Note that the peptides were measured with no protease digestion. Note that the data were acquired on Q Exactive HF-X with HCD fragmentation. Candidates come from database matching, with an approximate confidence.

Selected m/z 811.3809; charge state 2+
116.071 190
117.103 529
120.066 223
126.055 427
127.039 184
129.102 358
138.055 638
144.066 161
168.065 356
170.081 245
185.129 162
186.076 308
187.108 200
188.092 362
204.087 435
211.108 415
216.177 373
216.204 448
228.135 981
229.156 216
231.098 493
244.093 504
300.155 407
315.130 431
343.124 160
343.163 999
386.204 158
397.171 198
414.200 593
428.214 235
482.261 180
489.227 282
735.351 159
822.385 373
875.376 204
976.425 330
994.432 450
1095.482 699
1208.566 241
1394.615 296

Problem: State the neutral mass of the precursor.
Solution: Applying (m/z − 1.00728) × 2 yields 1620.747 Da.

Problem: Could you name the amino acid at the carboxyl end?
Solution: T (threonine).

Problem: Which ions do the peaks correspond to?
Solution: 120.066 is y1; 735.351 is y6; 822.385 is y7; 994.432 is y9; 1095.482 is y10; 1208.566 is y11; 228.135 is b2; 343.163 is b3; 414.200 is b4; 231.098 is y2-18; 976.425 is y9-18; 211.108 is b2-17; 397.171 is b4-17; 386.204 is a4; 185.129 is internal AL; 244.093 is internal QD; 300.155 is internal DAL; 315.130 is internal QDA; 428.214 is internal QDAL

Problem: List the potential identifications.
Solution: VQDALTGDSKTQEET
Estimated confidence: confident

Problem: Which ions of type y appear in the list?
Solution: y1, y6, y7, y9, y10 and y11.

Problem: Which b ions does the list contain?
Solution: b2, b3 and b4.